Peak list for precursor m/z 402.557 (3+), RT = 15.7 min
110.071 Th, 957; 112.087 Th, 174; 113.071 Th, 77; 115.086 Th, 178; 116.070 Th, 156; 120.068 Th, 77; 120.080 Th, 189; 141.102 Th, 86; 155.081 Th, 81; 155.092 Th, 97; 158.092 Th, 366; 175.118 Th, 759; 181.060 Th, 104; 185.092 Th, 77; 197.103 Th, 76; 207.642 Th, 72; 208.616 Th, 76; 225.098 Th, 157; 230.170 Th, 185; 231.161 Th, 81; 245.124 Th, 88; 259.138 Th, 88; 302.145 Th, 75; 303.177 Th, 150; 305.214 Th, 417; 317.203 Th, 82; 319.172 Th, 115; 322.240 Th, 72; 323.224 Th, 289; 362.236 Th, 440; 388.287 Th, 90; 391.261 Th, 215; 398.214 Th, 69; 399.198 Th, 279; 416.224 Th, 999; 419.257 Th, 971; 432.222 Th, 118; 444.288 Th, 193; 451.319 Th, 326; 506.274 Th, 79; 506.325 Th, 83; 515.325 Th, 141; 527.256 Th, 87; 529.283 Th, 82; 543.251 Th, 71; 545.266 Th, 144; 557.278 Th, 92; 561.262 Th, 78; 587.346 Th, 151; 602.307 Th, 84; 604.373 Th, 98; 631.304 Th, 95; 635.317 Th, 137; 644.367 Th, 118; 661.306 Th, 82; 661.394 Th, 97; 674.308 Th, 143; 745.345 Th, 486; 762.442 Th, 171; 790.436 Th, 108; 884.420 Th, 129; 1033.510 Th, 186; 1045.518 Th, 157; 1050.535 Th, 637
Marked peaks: 416.224 -> y(4); 175.118 -> y(1); 745.345 -> y(7); 305.214 -> intact tag; 158.092 -> y(1)-NH3; 399.198 -> y(4)-NH3; 112.087 -> imm. R-NH3; 762.442 -> a(4); 545.266 -> y(5); 674.308 -> y(6); 515.325 -> b(2)-NH3; 644.367 -> b(3)-NH3; 319.172 -> y(3); 790.436 -> b(4); 661.394 -> b(3); 245.124 -> y(2)-NH3; 527.256 -> y(5)-H2O; 231.161 -> b(1)^2; 208.616 -> y(4)^2; 302.145 -> y(3)-NH3; 398.214 -> y(4)-H2O
Ranked matches:
* (+304.21)-RAEEPGSR [near certain, 99%]
Calculated mass: 1204.6485 Da | Share of listed intensity explained: 39% | Bonds covered: 6 of 7 | Species: Mus musculus

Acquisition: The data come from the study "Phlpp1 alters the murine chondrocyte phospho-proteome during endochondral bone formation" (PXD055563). The specimen is from Mus musculus. Experimental condition: material: chondrocytes; extract: total protein (unenriched); fraction: 12. Proteolytic enzyme: trypsin. Acquisition was done on Orbitrap Fusion Lumos.